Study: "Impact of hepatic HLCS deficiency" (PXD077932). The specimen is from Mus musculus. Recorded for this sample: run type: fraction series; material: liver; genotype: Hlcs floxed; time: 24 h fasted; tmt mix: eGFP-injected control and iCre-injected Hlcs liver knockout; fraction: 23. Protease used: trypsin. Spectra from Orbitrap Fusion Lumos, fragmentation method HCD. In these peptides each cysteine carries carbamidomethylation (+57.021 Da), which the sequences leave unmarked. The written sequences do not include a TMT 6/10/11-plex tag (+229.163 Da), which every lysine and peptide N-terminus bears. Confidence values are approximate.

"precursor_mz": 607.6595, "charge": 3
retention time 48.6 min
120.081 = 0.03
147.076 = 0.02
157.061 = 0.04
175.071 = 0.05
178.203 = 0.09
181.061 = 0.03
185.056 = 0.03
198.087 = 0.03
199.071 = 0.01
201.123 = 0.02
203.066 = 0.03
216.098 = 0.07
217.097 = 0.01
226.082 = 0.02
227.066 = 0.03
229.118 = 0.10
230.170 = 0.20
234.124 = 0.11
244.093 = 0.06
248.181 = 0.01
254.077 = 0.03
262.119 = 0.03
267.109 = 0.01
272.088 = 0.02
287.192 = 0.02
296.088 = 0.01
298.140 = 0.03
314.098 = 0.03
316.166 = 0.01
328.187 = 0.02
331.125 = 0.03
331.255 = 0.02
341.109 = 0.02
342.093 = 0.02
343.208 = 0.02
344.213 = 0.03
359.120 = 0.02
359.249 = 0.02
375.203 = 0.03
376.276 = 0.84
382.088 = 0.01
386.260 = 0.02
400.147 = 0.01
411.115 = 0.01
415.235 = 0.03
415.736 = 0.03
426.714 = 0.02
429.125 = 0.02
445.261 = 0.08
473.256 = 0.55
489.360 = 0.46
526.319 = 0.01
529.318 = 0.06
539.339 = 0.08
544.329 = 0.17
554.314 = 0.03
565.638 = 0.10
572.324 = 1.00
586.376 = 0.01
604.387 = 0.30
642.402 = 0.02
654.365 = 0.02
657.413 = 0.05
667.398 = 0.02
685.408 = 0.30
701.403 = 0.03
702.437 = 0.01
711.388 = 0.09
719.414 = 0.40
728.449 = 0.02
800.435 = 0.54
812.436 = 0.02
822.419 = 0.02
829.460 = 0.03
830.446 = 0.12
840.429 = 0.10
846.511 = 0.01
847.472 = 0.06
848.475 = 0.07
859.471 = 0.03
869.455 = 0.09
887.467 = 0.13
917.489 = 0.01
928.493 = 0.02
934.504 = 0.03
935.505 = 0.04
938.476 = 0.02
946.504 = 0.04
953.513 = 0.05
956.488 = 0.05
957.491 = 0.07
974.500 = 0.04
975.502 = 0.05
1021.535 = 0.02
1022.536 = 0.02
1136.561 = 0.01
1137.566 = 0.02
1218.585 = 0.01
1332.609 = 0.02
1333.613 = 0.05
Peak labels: {"int(SS-CO)": 147.076, "int(SS-H2O)": 157.061, "int(SS)": 175.071, "int(DS-H2O)": 185.056, "int(SQ-H2O)": 198.087, "int(EV-CO)": 201.123, "int(DS)": 203.066, "int(SQ)": 216.098, "int(EV)": 229.118, "whole tag": 230.170, "int(QD)": 244.093, "b1": 287.192, "int(VLD)": 328.187, "int(SQD)": 331.125, "b2": 344.213, "int(QDD)": 359.120, "y1-NH3": 359.249, "y1": 376.276, "y5-H2O 2+": 415.235, "a3": 445.261, "b3": 473.256, "y2": 489.360, "a4": 544.329, "b4-H2O": 554.314, "b4": 572.324, "y3-H2O": 586.376, "y3": 604.387, "a5": 657.413, "b5-H2O": 667.398, "b5": 685.408, "y4-H2O": 701.403, "y4": 719.414, "b6": 800.435, "y5-H2O": 829.460, "y5-NH3": 830.446, "y5": 847.472, "y5 M+1": 848.475, "a7": 859.471, "b7-H2O": 869.455, "b7": 887.467, "y6": 934.504, "a8": 946.504, "b8-H2O": 956.488, "b8": 974.500, "b8 M+1": 975.502, "y7": 1021.535, "y7 M+1": 1022.536, "y8": 1136.561, "y8 M+1": 1137.566, "b11": 1332.609}
Possible peptides:
  GGEVLDSSQDDIK: 99%
Modifications: only the fixed ones
Molecular formula: C71[13C]8H131N17[15N]2O29
Calculated mass: 1819.9569 Da
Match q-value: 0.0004
Taxon: Mus musculus
Observed mass: 1819.957 Da